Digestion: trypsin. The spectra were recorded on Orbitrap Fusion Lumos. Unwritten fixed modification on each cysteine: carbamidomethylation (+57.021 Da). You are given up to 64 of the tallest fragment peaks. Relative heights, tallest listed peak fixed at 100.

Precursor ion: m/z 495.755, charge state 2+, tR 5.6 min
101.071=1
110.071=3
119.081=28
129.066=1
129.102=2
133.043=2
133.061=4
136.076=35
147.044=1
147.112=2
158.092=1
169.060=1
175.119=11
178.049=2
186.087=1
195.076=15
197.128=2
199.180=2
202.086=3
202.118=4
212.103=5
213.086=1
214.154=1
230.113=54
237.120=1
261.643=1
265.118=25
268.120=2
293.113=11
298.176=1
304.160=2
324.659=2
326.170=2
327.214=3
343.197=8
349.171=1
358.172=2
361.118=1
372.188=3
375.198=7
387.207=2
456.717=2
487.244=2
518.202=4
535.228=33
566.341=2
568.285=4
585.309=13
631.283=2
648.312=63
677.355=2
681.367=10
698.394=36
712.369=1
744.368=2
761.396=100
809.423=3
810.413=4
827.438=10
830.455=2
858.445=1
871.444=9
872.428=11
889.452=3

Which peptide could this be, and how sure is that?
  TQILCAER: confident, 99%

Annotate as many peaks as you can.
101.071: imm. Q, 133.043: imm. C(cam), 158.092: y1-NH3, 175.119: y1, 202.118: a2, 212.103: b2-H2O, 213.086: b2-NH3, 230.113: b2, 268.120: y4²⁺, 304.160: y2, 324.659: y5²⁺, 326.170: b3-NH3, 343.197: b3, 358.172: y3-NH3, 361.118: internal-CAE, 375.198: y3, 387.207: internal-ILC, 487.244: p-NH3²⁺, 518.202: y4-NH3, 535.228: y4, 631.283: y5-NH3, 648.312: y5, 744.368: y6-NH3, 761.396: y6, 871.444: y7-H2O, 872.428: y7-NH3, 889.452: y7

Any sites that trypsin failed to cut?
Missed sites: 0.

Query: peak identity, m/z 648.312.
mz=648.312; ion=y5; description=the last 5 residues (LCAER), charge 1+

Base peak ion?
m/z 761.396 = y6; the last 6 residues (ILCAER), charge 1+.